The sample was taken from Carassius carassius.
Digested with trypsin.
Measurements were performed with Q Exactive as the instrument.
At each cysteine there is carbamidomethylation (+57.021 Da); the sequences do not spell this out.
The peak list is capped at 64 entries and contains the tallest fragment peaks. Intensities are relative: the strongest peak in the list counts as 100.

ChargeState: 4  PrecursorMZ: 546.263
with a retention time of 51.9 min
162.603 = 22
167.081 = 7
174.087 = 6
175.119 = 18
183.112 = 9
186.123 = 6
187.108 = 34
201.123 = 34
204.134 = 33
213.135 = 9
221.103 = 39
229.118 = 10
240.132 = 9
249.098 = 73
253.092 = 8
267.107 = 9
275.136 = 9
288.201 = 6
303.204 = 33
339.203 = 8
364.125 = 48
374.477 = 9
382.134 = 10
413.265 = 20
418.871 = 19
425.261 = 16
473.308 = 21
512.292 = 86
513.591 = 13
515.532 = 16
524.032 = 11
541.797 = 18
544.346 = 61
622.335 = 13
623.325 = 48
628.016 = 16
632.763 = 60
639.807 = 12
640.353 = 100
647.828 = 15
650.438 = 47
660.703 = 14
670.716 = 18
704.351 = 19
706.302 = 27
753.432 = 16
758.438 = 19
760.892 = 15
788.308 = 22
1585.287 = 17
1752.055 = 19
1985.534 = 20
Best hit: EHDYKDEHLDFIQSHIR
Estimated probability: 99%
Elemental formula: C96H140N28O31
Intensity explained: 49%
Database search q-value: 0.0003
Identified fragments:
162.603 = 22 (n/a)
167.081 = 7 (n/a)
174.087 = 6 (n/a)
175.119 = 18 (y1)
183.112 = 9 (n/a)
186.123 = 6 (n/a)
187.108 = 34 (n/a)
201.123 = 34 (LD-CO internal)
204.134 = 33 (n/a)
213.135 = 9 (y3^2)
221.103 = 39 (n/a)
229.118 = 10 (LD internal)
240.132 = 9 (n/a)
249.098 = 73 (b2-H2O)
253.092 = 8 (HD internal)
267.107 = 9 (b2)
275.136 = 9 (n/a)
288.201 = 6 (y2)
303.204 = 33 (n/a)
339.203 = 8 (n/a)
364.125 = 48 (b3-H2O)
374.477 = 9 (n/a)
382.134 = 10 (b3)
413.265 = 20 (n/a)
418.871 = 19 (n/a)
425.261 = 16 (y3)
473.308 = 21 (n/a)
512.292 = 86 (y4)
513.591 = 13 (n/a)
515.532 = 16 (n/a)
524.032 = 11 (n/a)
541.797 = 18 (n/a)
544.346 = 61 (n/a)
622.335 = 13 (y5-H2O)
623.325 = 48 (y5-NH3)
628.016 = 16 (n/a)
632.763 = 60 (b10-H2O^2)
639.807 = 12 (n/a)
640.353 = 100 (y5)
647.828 = 15 (n/a)
650.438 = 47 (n/a)
660.703 = 14 (n/a)
670.716 = 18 (n/a)
704.351 = 19 (n/a)
706.302 = 27 (b11-H2O^2)
753.432 = 16 (y6)
758.438 = 19 (n/a)
760.892 = 15 (n/a)
788.308 = 22 (b6)
1585.287 = 17 (n/a)
1752.055 = 19 (n/a)
1985.534 = 20 (n/a)